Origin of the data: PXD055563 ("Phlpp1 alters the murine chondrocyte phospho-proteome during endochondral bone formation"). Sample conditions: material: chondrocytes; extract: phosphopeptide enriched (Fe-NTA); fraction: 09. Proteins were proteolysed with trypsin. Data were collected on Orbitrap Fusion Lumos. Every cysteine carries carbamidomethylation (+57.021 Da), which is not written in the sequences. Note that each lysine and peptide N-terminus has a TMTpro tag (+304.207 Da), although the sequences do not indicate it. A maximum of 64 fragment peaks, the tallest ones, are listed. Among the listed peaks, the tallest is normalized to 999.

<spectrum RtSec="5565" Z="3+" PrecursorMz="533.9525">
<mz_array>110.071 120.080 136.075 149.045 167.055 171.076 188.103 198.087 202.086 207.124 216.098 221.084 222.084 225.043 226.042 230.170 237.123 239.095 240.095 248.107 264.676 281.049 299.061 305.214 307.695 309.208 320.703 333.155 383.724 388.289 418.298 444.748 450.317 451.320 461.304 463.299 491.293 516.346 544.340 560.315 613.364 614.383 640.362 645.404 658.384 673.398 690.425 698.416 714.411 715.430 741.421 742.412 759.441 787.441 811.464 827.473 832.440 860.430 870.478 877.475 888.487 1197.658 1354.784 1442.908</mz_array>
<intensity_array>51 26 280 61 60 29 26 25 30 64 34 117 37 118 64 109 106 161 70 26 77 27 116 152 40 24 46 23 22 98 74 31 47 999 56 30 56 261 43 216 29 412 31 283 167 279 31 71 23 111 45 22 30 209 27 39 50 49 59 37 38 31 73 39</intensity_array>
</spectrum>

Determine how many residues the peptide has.
7 residues long.

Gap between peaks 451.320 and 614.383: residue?
The gap equals 163.063 and corresponds to tyrosine (Y), which has a residue mass of 163.063.

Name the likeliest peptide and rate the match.
* WS(ph)LNTYK [secure]

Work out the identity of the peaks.
136.08 imm Y
188.10 int(NT-CO)
198.09 int(NT-H2O)
216.10 int(NT)
305.21 intact tag
307.70 y2++
451.32 y1+
463.30 a1+
491.29 b1+
560.32 b2-H3PO4+
614.38 y2+
673.40 b3-H3PO4+
715.43 y3+
787.44 b4-H3PO4+
811.46 y4-H2O+
888.49 b5-H3PO4+

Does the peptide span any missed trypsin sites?
Missed cleavages: none.

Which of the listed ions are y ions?
y1, y2 and y3.